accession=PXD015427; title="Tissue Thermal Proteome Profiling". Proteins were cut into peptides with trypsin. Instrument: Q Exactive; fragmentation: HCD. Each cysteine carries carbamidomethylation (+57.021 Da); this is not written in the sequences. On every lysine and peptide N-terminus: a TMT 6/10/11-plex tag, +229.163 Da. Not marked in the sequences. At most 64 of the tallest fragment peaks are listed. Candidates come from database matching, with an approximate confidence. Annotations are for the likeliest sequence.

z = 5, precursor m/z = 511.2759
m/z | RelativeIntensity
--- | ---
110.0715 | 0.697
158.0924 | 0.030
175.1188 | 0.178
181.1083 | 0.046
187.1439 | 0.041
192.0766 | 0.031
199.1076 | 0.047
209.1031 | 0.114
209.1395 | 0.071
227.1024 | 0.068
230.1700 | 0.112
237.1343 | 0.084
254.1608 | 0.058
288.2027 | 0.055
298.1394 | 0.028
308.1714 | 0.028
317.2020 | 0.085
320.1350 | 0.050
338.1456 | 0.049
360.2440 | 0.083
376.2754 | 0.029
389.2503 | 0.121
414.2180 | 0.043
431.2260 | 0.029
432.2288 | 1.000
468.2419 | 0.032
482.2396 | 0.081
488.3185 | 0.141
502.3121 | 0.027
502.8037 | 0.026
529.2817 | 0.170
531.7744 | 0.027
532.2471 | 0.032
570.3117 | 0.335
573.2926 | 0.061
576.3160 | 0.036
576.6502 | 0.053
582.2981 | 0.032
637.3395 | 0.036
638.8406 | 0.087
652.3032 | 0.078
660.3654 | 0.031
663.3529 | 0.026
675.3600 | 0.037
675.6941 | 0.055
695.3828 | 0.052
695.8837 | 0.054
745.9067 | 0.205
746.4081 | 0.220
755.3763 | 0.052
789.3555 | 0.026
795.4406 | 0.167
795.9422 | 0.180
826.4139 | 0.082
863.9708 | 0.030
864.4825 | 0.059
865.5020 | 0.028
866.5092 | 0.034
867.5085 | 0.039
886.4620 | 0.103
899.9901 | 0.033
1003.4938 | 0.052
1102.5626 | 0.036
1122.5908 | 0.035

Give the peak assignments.
432.23 b2, 110.07 imm(H), 570.31 y10(2+), 746.41 y13(2+) 13C, 745.91 y13(2+), 795.94 y14(2+) 13C, 175.12 y1, 529.28 b3, 795.44 y14(2+), 488.32 y4, 389.25 y3, 209.10 internal AH, 230.17 tag ion, 886.46 y8, 638.84 b10(2+), 317.20 b1, 237.13 internal HV, 826.41 b6, 482.24 b7(2+), 652.30 internal PRPEGD, 209.14 internal HV-CO, 227.10 internal PE, 573.29 b9-H2O(2+), 254.16 internal PR, 675.69 y18(3+) 13C, 288.20 y2, 695.88 y12(2+) 13C, 576.65 y15(3+) 13C, 755.38 b5, 695.38 y12(2+), 320.14 internal EAH-H2O, 338.15 internal EAH, 199.11 internal PE-CO, 181.11 internal AH-CO, 414.22 b2-H2O, 675.36 y18(3+), 576.32 y15(3+), 1122.59 y10-NH3, 532.25 internal PPEAH, 582.30 b9(2+), 660.37 y6, 863.97 y15(2+), 158.09 y1-NH3, 298.14 internal PEA, 308.17 internal AHV, 531.77 b8(2+)

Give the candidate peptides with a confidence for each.
SDPPEAHVTLHPRPEGDVTLR
Confidence: 99%

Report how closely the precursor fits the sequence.
The computed m/z is 511.2742; the error is therefore +3.3 ppm.

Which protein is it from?
Class I histocompatibility antigen, Non-RT1.A alpha-1 chain (RT1-Aw2, P15978), residues 206 to 226 (not unique: other genes encoding it, 18).

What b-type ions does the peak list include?
b1, b2, b3, b5, b6, b7, b8, b9 and b10.